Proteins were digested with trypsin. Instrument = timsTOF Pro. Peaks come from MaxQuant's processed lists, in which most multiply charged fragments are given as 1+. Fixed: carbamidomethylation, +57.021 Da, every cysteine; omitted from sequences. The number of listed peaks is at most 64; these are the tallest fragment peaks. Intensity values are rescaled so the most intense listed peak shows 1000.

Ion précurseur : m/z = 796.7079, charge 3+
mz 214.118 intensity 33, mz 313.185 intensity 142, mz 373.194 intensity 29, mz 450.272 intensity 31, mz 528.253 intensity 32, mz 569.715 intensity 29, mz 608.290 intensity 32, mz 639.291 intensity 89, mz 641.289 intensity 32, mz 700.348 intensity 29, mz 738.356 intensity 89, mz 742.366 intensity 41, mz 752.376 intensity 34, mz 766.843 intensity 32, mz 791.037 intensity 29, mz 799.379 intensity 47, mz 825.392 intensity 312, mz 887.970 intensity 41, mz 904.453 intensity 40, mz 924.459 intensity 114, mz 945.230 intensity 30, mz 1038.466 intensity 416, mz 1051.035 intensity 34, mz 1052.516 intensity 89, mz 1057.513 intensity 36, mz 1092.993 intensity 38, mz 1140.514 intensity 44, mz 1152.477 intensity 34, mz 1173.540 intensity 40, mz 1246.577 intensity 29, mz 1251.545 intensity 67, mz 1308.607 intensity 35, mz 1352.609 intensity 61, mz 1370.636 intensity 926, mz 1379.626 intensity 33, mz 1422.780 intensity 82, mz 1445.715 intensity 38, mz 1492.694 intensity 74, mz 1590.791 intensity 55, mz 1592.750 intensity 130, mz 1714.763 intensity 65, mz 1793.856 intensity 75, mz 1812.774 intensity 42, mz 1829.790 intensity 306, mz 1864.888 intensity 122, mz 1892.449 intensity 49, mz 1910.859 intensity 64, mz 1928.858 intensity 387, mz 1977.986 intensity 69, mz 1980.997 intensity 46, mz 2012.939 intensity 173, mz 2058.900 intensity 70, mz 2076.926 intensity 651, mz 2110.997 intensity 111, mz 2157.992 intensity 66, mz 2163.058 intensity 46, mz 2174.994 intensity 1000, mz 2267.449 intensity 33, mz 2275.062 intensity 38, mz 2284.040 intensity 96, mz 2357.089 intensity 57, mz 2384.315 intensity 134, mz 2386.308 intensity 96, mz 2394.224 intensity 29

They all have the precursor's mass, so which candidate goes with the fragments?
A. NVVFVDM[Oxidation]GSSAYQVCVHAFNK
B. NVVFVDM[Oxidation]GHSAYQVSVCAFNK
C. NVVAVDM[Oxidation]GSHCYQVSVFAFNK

(B)
The matched b and y ions number 7 for A, 14 for B and 4 for C.

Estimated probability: 0.99
Assignments: 639.291 y5, 738.356 y6, 825.392 y7, 924.459 y8, 1052.516 y9, 608.290 y10++, 1714.763 y15, 1829.790 y16, 1928.858 y17, 1038.466 y18++, 2174.994 y19, 214.118 b2, 313.185 b3, 1173.540 b11, 1492.694 y13-H2O, 1812.774 y16-NH3, 1910.859 y17-H2O, 2058.900 y18-NH3, 2110.997 y19-CH4SO, 791.037 precursor-NH3+++